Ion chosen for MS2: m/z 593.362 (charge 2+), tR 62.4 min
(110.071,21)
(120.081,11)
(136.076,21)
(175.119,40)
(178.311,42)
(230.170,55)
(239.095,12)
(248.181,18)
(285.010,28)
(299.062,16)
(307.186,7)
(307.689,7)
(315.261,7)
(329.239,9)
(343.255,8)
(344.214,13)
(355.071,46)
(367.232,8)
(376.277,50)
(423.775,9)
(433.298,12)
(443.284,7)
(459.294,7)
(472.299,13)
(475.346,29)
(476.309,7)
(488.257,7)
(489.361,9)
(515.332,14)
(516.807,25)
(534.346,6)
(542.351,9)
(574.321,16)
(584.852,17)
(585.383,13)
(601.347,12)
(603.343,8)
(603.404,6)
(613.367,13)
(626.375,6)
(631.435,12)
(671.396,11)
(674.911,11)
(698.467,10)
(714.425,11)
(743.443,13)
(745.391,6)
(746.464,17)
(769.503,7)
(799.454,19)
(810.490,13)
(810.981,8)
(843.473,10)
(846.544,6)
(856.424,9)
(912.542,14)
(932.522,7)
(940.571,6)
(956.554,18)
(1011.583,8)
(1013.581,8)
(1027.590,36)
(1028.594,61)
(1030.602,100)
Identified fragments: y1 +R (175.119); y5 (488.257); y6 +L (601.347); y7 +I (714.425); y8 +E (843.473); b1 +[+229.1629]-L (343.255); b2 +E (472.299); b3 +I (585.383); b4 +L (698.467); b5 +A (769.503); b7 +GN (940.571); a1 (315.261); precursor-NH3(2+) (584.852); tag ion (230.170)
Proposed peptides:
1) [+229.1629]-LEILAGNAR (confidence 95%)
Elemental formula: C49[13C]4H93N14[15N]O15; Cleavages seen: 7 of 8; Observed mass: 1184.709 Da; Residues the ladder does not order: G6-N7

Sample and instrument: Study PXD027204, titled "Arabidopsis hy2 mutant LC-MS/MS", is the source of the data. The sample comes from Arabidopsis thaliana. Recorded for this sample: strain: Col-4; material: seedlings; genotype: wild type; medium: half-strength Murashige and Skoog, 1% sucrose, agar; fraction: 5. Digestion of the proteins employed trypsin. Spectra were recorded on Orbitrap Fusion Lumos using HCD fragmentation.